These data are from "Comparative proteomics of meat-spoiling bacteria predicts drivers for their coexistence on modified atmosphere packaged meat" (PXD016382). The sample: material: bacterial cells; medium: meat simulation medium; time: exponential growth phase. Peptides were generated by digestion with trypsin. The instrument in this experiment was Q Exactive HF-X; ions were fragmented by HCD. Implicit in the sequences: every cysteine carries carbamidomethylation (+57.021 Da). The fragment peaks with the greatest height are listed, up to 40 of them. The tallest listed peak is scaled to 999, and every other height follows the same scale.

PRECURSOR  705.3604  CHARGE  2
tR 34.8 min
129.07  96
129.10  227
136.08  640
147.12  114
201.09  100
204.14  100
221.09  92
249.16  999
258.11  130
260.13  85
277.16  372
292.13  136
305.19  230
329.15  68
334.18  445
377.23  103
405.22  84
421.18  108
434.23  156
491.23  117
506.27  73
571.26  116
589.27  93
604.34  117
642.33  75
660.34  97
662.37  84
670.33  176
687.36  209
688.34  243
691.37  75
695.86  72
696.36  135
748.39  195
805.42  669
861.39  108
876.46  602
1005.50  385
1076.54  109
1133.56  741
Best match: LYGAEAGGSGIETGK [very high]
PTMs: none
Formula: C60H96N16O23
Protein's organism: Brochothrix thermosphacta
Peak annotations:
  129.07 int. GA
  129.10 y1-H2O
  136.08 imm(Y)
  147.12 y1
  201.09 int. AE
  204.14 y2
  221.09 int. YG
  249.16 a2
  258.11 int. GAE
  277.16 b2
  292.13 int. YGA
  305.19 y3
  329.15 int. GAEA
  334.18 b3
  377.23 a4
  405.22 b4
  421.18 int. YGAE
  434.23 y4
  604.34 y6
  691.37 y7
  696.36 precursor-H2O^2+
  748.39 y8
  805.42 y9
  876.46 y10
  1005.50 y11
  1076.54 y12
  1133.56 y13